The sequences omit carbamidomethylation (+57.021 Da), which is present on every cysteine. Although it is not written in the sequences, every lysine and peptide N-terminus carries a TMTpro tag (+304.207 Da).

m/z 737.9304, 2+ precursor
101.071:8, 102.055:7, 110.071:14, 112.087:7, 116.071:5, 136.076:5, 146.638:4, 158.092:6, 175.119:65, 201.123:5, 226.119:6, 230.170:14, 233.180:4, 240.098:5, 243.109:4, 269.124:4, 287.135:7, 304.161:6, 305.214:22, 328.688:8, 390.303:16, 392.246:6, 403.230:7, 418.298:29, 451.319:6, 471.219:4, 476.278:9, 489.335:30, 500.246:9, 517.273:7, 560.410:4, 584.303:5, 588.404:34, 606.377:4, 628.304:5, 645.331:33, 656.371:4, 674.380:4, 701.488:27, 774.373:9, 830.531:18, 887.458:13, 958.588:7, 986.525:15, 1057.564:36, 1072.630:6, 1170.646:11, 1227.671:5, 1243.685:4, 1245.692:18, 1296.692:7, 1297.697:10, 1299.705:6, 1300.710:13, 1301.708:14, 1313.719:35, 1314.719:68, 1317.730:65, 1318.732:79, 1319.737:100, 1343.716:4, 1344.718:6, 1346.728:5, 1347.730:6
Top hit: LAVLEQNVER, secure
Molecular formula: C58[13C]7H112N16[15N]2O20
Theoretical neutral mass: 1473.8476 Da
Mass error: -0.9 ppm
Explained intensity: 43%
Bonds covered: 9 of 9
From protein: Bromodomain adjacent to zinc finger domain protein 2A (Baz2a, Q91YE5)
Taxon: Mus musculus
Neutral mass: 1473.846 Da
Order not shown by the fragments: none
Identified fragments: 175.119 [y1+ +R], 304.161 [y2+ +E], 403.230 [y3+ +V], 517.273 [y4+ +N], 645.331 [y5+ +Q], 774.373 [y6+ +E], 887.458 [y7+ +L], 986.525 [y8+ +V], 1057.564 [y9+ +A], 418.298 [b1+ +L], 489.335 [b2+ +A], 588.404 [b3+ +V], 701.488 [b4+ +L], 830.531 [b5+ +E], 958.588 [b6+ +Q], 1072.630 [b7+ +N], 158.092 [y1-NH3+], 287.135 [y2-NH3+], 500.246 [y4-NH3+], 628.304 [y5-NH3+], 390.303 [a1+], 560.410 [a3+], 471.219 [internal-EQNV], 101.071 [imm. Q], 102.055 [imm. E], 112.087 [imm. R-NH3], 305.214 [tag ion]

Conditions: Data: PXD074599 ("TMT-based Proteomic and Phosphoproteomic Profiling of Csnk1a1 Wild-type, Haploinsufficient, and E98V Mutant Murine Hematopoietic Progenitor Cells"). The biological material was derived from Mus musculus. Conditions of this sample: material: hematopoietic progenitor cells; extract: total proteome; mixed genotypes: Csnk1a1 wild type, heterozygous floxed, haploinsufficient, E98V mutant; fraction: 28. The peptides result from digestion with trypsin. The instrument was Orbitrap Exploris 480, and the fragmentation method was HCD.